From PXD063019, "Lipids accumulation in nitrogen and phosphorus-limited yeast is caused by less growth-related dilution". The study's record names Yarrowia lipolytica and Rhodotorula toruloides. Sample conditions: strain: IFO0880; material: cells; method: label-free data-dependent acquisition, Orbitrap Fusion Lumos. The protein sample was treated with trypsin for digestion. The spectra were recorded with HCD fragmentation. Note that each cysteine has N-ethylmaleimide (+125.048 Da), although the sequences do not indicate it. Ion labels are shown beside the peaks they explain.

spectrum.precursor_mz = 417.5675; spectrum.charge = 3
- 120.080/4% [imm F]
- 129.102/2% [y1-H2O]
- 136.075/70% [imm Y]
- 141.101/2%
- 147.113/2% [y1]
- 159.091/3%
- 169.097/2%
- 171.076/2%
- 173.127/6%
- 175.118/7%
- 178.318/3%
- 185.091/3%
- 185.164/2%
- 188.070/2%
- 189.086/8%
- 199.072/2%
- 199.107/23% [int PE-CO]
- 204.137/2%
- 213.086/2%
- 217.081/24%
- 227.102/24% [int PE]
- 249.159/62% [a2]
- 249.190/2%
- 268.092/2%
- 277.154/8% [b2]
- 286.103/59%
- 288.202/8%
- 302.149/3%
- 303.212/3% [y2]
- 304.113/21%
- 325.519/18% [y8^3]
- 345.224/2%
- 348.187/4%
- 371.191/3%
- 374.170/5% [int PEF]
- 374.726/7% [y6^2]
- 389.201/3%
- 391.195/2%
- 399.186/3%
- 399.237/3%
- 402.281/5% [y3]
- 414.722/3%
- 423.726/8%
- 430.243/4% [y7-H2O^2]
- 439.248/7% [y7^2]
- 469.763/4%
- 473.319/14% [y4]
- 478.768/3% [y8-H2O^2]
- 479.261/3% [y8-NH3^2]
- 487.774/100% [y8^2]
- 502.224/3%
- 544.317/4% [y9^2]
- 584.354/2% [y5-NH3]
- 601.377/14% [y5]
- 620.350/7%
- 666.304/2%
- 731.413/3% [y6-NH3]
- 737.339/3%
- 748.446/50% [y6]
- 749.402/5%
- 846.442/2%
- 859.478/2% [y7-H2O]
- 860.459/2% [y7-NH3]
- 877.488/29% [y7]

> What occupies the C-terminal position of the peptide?
The residue is lysine (K).

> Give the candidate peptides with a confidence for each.
YLPEFQAVRK
Chance of being right: 99%